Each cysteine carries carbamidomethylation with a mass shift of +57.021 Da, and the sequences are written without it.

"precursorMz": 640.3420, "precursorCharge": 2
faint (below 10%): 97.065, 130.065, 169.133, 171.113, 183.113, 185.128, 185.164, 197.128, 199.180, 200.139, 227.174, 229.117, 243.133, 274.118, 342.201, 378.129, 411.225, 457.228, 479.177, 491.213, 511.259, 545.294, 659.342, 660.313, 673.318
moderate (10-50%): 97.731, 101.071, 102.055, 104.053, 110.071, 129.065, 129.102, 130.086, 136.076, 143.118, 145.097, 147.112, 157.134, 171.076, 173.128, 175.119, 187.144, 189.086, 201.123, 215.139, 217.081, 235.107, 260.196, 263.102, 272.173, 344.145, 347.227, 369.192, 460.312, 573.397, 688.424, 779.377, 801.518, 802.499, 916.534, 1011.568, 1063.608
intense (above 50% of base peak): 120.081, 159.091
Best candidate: TDFDLDIISLK (99%)
Mods: none; Formula: C58H94N12O20; Calculated mass: 1278.6707 Da; Share of listed intensity explained: 42%; Neutral mass: 1278.669 Da
Labelled peaks: 120.08: F immonium; 129.10: y1-H2O; 130.09: y1-NH3; 147.11: y1; 189.09: a2; 217.08: b2; 260.20: y2; 342.20: internal-LDI; 344.15: internal-DLD; 347.23: y3; 378.13: internal-DFD; 457.23: internal-DLDI; 460.31: y4; 479.18: b4; 491.21: internal-DFDL; 573.40: y5; 688.42: y6; 916.53: y8; 1063.61: y9

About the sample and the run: Species of origin: Mus musculus. Proteins were proteolysed with trypsin. Instrument: Q Exactive Plus (fragmentation by HCD).